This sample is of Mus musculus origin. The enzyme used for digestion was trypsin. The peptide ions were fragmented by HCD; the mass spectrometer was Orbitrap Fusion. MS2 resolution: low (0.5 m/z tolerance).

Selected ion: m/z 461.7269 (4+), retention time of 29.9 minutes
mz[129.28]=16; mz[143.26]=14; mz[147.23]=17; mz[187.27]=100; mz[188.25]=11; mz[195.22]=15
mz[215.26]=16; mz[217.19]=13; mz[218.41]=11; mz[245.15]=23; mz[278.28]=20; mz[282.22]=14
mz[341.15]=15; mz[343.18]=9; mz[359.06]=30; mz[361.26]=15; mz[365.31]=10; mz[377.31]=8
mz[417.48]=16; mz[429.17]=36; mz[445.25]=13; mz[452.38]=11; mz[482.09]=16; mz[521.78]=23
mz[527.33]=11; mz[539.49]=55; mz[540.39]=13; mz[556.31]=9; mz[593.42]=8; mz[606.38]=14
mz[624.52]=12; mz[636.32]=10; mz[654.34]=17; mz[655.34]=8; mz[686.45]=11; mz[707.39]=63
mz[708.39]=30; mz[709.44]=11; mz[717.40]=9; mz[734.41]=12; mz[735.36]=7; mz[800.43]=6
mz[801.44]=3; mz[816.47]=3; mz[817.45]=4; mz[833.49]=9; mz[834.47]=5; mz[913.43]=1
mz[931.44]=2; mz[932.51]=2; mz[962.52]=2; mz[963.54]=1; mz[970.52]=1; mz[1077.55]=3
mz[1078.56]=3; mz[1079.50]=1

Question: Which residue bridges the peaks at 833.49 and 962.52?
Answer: The gap is 129.03, which matches glutamate (E), residue mass 129.04.

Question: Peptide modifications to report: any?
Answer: The answer is no.

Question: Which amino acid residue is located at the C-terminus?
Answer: Lysine [K].

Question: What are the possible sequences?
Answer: {"GHSLSDGLDEVQKAEMK": "99%"}

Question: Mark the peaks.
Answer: 539.49 [y9(2+)] | 521.78 [y14(3+)] | 278.28 [y2] | 654.34 [b7] | 147.23 [y1] | 482.09 [y8(2+)] | 129.28 [y1-18] | 417.48 [y7(2+)] | 195.22 [b2] | 282.22 [b3] | 606.38 [y5] | 624.52 [y11(2+)] | 734.41 [y6] | 636.32 [b7-18] | 833.49 [y7] | 377.31 [b4-18] | 655.34 [b7+i] | 735.36 [y6+i] | 834.47 [y7+i] | 1077.55 [y9] | 1078.56 [y9+i] | 962.52 [y8] | 963.54 [y8+i]